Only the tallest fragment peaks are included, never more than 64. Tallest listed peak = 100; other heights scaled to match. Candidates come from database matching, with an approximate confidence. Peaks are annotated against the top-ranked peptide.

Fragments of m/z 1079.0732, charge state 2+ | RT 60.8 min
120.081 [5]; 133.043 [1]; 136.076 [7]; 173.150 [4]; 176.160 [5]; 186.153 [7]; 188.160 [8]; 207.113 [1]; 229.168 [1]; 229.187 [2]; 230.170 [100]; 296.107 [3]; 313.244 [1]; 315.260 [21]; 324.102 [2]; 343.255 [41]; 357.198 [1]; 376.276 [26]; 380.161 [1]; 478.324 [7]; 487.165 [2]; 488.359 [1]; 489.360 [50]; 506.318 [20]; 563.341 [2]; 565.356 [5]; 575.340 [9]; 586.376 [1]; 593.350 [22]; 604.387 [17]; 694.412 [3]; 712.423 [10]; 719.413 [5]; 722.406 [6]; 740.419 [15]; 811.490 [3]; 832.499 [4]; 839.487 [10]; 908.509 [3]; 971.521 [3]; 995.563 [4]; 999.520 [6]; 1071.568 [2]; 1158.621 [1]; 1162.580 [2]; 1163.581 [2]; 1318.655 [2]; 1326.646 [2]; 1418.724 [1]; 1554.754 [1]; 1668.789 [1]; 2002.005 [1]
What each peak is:
230.170 → tag ion
489.360 → y2
343.255 → b1
376.276 → y1
593.350 → b3
315.260 → a1
506.318 → b2
604.387 → y3
740.419 → b4
712.423 → a4
839.487 → b5
575.340 → b3-18
478.324 → a2
136.076 → immonium Y
722.406 → b4-18
999.520 → b6
120.081 → immonium F
565.356 → a3
719.413 → y4
995.563 → y6
832.499 → y5
811.490 → a5
971.521 → a6
296.107 → internal-C[Carbamidomethyl]Y-28
487.165 → internal-C[Carbamidomethyl]YY
1318.655 → y8
1163.581 → b7+i
1162.580 → b7
324.102 → internal-C[Carbamidomethyl]Y
1158.621 → y7
586.376 → y3-18
133.043 → immonium C(cam)
1668.789 → b11
Ranked matches:
- [TMT6plex]-LYSFVC[Carbamidomethyl]YYLDDLK[TMT6plex] | 0.99
PTMs: a TMT 6/10/11-plex tag on the N-terminus, carbamidomethylation on C6 and a TMT 6/10/11-plex tag on K13
Mass error: +2.3 ppm
Explained intensity: 89%
Cleavages seen: 12 of 12
Species: Mus musculus
Observed mass: 2156.132 Da
Order not shown by the fragments: none

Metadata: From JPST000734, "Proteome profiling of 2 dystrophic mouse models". The sample material stems from Mus musculus. Experimental condition: strain: C57BL/6 background; material: tibialis anterior muscle; health: mixed: healthy and Duchenne muscular dystrophy models; time: 16 weeks of age; multiplexed genotypes: wild type, mdx, mdx52 (3 mice each); fraction: IEF fraction 38. The proteins underwent trypsin digestion. Mass spectrometer Q Exactive, fragmentation HCD.